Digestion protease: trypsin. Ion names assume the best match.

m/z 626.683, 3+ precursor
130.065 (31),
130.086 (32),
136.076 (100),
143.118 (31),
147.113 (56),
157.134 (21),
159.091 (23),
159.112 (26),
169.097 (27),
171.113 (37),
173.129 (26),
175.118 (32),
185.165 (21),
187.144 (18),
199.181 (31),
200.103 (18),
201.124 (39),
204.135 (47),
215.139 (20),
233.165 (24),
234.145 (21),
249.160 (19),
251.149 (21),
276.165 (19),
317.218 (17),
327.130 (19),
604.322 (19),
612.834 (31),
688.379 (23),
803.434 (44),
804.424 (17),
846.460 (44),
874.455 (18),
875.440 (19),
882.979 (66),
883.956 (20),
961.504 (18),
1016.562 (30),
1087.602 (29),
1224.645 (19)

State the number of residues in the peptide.
Residue count: 18.

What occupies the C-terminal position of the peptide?
Lysine (K).

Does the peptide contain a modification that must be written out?
No, there is none to report.

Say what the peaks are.
- y1-NH3, 130.086
- a2, 143.118
- y1, 147.113
- y3++, 159.112
- b2, 171.113
- internal-IS-CO, 173.129
- internal-IS, 201.124
- y2, 204.135
- internal-IH, 251.149
- y3, 317.218
- y12-NH3++, 604.322
- y12++, 612.834
- y6, 688.379
- y8, 846.460
- y17-NH3++, 874.455
- y17++, 882.979
- y10, 1016.562
- y11, 1087.602
- y12, 1224.645

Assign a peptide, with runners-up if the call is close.
- LGQEIIHAGISAEELLGK (99%)

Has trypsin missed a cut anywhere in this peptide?
None present.

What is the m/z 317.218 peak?
The ion at m/z 317.218 is y3, corresponding to the last 3 residues (LGK), charge 1+.

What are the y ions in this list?
y1, y2, y3, y6, y8, y10, y11, y12 and y17.